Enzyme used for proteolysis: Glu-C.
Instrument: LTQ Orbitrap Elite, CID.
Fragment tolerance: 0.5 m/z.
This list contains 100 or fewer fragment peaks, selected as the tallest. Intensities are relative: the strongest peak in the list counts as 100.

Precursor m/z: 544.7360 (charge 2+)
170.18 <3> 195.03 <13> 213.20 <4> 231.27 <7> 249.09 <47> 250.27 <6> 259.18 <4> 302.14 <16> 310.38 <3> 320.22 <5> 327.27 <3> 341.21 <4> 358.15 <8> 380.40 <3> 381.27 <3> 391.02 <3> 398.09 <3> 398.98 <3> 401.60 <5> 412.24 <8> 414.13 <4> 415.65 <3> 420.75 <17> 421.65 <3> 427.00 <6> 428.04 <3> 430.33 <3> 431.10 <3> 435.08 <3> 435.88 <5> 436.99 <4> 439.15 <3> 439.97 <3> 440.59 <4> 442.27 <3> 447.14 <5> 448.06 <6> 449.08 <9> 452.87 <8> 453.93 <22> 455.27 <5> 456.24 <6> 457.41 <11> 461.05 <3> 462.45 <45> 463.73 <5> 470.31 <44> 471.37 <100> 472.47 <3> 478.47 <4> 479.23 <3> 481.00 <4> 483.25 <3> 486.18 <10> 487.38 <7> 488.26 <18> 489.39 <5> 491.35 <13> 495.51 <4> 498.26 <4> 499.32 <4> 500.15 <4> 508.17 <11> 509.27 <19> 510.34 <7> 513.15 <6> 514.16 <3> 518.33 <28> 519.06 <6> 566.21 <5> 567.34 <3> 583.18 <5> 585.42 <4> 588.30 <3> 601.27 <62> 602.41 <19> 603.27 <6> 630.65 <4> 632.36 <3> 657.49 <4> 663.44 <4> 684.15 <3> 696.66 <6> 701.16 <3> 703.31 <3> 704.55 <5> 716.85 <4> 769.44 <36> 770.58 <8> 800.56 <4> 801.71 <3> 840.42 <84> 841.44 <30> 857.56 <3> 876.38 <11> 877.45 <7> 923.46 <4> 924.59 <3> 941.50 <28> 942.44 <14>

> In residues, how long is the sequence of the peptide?
Length: 10 residues.

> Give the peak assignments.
{"b2": 195.03, "y2": 249.09, "y3-H2O": 302.14, "y3": 320.22, "b3": 358.15, "b8^2": 420.75, "b9^2": 471.37, "b4": 486.18, "y5": 488.26, "y5 iso1": 489.39, "b5": 601.27, "b5 iso1": 602.41, "b7": 769.44, "b7 iso1": 770.58, "b8": 840.42, "b8 iso1": 841.44, "y8-H2O": 876.38, "b9-H2O": 923.46, "b9-H2O iso1": 924.59, "b9": 941.50, "b9 iso1": 942.44}

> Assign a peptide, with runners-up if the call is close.
GHYQDPAATE
Reliability: near certain, 99%
Alternative assignments: -

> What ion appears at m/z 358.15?
It is b3 at m/z 358.15: the first 3 residues (GHY), charge 1+.

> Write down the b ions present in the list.
b2, b3, b4, b5, b7, b8 and b9.

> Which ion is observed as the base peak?
m/z 471.37 is b9^2: the first 9 residues (GHYQDPAAT), charge 2+.